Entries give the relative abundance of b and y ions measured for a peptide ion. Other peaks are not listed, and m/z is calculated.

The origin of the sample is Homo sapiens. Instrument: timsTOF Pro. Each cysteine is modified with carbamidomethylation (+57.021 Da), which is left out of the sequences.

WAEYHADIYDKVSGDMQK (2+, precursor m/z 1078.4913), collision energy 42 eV
387.166 24 b3
406.212 100 y3
578.260 74 y5
665.292 65 y6
892.456 85 y8
986.437 63 b8
1469.694 43 y13
1491.690 24 b12